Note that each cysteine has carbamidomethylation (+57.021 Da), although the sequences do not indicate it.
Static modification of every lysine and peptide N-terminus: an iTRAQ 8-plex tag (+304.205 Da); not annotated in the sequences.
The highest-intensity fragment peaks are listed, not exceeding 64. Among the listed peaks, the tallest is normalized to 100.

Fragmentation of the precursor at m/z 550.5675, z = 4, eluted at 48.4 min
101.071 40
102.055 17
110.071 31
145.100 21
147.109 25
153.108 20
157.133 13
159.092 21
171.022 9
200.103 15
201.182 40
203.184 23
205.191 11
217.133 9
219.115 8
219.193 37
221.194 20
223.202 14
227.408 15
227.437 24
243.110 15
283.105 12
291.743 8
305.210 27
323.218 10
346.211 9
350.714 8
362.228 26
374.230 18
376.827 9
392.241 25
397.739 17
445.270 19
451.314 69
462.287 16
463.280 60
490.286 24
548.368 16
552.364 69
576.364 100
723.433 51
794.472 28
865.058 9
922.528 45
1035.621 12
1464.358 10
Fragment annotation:
- 451.314: y1 +K
- 552.364: y2 +T
- 392.241: b1 +S
- 463.280: b2 +A
- 576.364: b3 +L
- 723.433: b4 +F
- 794.472: b5 +A
- 922.528: b6 +Q
- 1035.621: b7 +L
- 445.270: b2-H2O
- 548.368: a3
- 200.103: int AQ
- 243.110: int NQ
- 101.071: Imm-Q
- 102.055: Imm-E
- 305.210: intact tag
Interpretation: SALFAQLNQGEAITK - 99%
Elemental formula: C84[13C]14H163N25[15N]2O29 | Explained intensity: 54% | Backbone bonds with an ion: 9 of 14 | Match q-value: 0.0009 | Order taken from the database: N8-I13

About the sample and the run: Origin (species): Capra hircus. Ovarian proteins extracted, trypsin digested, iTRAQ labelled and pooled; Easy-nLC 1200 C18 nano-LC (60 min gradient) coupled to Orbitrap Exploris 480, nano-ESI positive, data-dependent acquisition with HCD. The sample: strain: Anhui white goat; material: ovary; itraq mix: prepubertal and pubertal ovaries. The proteins were cleaved with trypsin.